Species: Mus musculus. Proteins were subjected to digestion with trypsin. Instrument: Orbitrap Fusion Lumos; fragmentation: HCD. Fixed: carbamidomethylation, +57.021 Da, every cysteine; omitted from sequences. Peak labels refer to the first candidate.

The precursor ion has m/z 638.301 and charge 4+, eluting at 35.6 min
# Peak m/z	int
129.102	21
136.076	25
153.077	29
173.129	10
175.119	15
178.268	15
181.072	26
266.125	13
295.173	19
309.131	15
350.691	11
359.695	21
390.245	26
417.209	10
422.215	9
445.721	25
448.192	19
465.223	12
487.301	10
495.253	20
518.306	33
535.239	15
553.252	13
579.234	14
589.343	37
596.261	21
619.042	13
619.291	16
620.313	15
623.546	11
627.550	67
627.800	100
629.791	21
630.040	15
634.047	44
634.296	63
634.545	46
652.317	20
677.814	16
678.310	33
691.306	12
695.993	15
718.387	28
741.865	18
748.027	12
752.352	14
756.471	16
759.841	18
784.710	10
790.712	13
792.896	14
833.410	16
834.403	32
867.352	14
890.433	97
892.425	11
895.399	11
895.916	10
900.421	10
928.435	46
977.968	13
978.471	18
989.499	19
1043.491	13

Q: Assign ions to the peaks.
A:
136.08  imm(Y)
153.08  a_1
175.12  y_1
181.07  b_1
295.17  y_5²⁺
309.13  b_2
350.69  y_6-H2O²⁺
359.70  y_6²⁺
390.25  y_3
417.21  y_7²⁺
445.72  y_8²⁺
448.19  b_4-NH3
465.22  b_4
495.25  y_9²⁺
518.31  y_4
579.23  b_5-NH3
589.34  y_5
596.26  b_5
619.29  y_17³⁺
634.05  p-NH3⁴⁺
634.30  p-NH3⁴⁺ iso1
634.55  p-NH3⁴⁺ iso2
652.32  y_18³⁺
677.81  y_12²⁺
691.31  b_13-NH3²⁺
695.99  y_19³⁺
718.39  y_6
741.87  y_13²⁺
748.03  y_21³⁺
752.35  b_7
790.71  y_22³⁺
833.41  y_7
834.40  y_15²⁺
890.43  y_8
928.44  y_17²⁺
977.97  y_18²⁺
978.47  y_18²⁺ iso1
989.50  y_9
1043.49  y_19²⁺

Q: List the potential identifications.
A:
  (carb)-HQGVMVGMGQKDSYVGDEAQSKR, probability 85%

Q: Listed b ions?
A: b1, b2, b4, b5 and b7.

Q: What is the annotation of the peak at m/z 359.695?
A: Assignment for m/z 359.695: y_6²⁺, i.e. the last 6 residues (EAQSKR), charge 2+.

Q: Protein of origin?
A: Actin, cytoplasmic 2 (Actg1, P63260), residues 40 to 62 (other genes whose proteins hold it: 6).

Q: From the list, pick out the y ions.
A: y1, y3, y4, y5, y6, y7, y8, y9, y12, y13, y15, y17, y18, y19, y21 and y22.